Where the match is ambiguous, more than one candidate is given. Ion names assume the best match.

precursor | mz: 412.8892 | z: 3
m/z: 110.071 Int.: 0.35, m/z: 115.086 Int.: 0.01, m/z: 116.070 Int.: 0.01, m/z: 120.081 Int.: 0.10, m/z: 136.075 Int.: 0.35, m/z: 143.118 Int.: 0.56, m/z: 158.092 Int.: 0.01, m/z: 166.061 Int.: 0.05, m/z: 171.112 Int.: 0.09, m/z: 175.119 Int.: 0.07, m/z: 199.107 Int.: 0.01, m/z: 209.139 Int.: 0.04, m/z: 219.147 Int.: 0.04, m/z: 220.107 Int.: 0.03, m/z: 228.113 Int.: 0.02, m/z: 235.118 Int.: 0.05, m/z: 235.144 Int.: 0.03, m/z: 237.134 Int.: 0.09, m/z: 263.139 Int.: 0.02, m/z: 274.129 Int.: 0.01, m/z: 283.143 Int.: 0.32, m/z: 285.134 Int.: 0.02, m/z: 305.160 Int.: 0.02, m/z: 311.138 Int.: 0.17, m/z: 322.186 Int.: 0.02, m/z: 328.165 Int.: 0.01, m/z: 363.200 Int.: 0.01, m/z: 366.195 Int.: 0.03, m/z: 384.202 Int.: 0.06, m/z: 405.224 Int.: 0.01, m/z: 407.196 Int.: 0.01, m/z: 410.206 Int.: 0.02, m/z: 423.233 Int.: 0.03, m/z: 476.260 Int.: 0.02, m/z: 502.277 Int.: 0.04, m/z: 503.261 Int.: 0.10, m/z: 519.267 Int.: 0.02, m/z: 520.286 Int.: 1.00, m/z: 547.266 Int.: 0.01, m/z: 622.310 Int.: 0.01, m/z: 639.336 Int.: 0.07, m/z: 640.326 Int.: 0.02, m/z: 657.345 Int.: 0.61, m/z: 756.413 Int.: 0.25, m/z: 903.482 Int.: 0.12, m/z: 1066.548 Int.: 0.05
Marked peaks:
m/z 175.119: y1 +R
m/z 322.186: y2 +F
m/z 423.233: y3 +T
m/z 520.286: y4 +P
m/z 657.345: y5 +H
m/z 756.413: y6 +V
m/z 903.482: y7 +F
m/z 1066.548: y8 +Y
m/z 171.112: b2 +AV
m/z 158.092: y1-NH3
m/z 305.160: y2-NH3
m/z 405.224: y3-H2O
m/z 502.277: y4-H2O
m/z 503.261: y4-NH3
m/z 639.336: y5-H2O
m/z 143.118: a2
m/z 199.107: int. PT
m/z 209.139: int. VH-CO
m/z 235.118: int. HP
m/z 235.144: int. VY-CO
m/z 237.134: int. VH
m/z 263.139: int. VY
m/z 283.143: int. YF-CO
m/z 311.138: int. YF
m/z 384.202: int. FVH
m/z 410.206: int. VYF
m/z 547.266: int. YFVH
m/z 110.071: Imm-H
m/z 120.081: Imm-F
m/z 136.075: Imm-Y
Candidate: AVYFVHPTFR (high)
Monoisotopic mass: 1235.6451 Da | Explained intensity: 93% | Observed mass: 1235.646 Da | Residues whose order the peaks leave open: A1-V2

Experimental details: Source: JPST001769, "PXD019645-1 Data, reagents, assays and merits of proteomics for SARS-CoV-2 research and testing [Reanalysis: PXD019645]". Protease used: trypsin. These spectra were measured on Orbitrap Fusion Lumos.